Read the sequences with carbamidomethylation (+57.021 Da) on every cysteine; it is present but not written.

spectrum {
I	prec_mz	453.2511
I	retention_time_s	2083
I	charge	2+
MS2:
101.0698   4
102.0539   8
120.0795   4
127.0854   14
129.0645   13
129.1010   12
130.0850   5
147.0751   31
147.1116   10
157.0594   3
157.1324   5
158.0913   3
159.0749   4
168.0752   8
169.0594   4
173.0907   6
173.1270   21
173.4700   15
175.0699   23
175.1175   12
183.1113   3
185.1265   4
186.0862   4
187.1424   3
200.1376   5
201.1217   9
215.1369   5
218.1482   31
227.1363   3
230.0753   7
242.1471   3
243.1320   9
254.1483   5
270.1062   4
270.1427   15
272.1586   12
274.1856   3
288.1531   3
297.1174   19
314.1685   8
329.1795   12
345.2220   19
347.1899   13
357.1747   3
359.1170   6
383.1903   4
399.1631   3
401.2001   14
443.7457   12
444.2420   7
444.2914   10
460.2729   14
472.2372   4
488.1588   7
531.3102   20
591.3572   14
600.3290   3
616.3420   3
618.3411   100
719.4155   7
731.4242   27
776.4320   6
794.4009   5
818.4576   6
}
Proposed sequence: SSISALEAK, probability 99%
Mods: none; Elemental formula: C38H68N10O15; Mass error: +1.2 ppm; Intensity explained: 63%; Backbone bonds with an ion: 8 of 8; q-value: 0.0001; Measured neutral mass: 904.488 Da; Residues the ladder does not order: none
Peak labels: 102.0539 = Imm-E | 129.1010 = y1-H2O | 130.0850 = y1-NH3 | 147.0751 = a2 | 147.1116 = y1 | 157.0594 = b2-H2O | 157.1324 = internal AL-CO | 159.0749 = internal SA | 175.0699 = b2 | 185.1265 = internal AL | 200.1376 = y2-H2O | 201.1217 = y2-NH3 | 215.1369 = internal LE-CO | 218.1482 = y2 | 243.1320 = internal LE | 254.1483 = internal ISA-H2O | 270.1427 = b3-H2O | 272.1586 = internal ISA | 288.1531 = b3 | 314.1685 = internal ALE | 329.1795 = y3-H2O | 347.1899 = y3 | 357.1747 = b4-H2O | 401.2001 = internal SALE | 444.2420 = p-H2O 2+ | 460.2729 = y4 | 531.3102 = y5 | 600.3290 = y6-H2O | 618.3411 = y6 | 731.4242 = y7 | 818.4576 = y8

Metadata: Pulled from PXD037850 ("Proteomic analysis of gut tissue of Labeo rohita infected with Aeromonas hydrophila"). The sample comes from Labeo rohita. Sample details: material: intestine tissue; treatment: vehicle (PBS injection); time: 48 hours post infection. Digestion was done with trypsin. The instrument in this experiment was Orbitrap Fusion; ions were fragmented by HCD.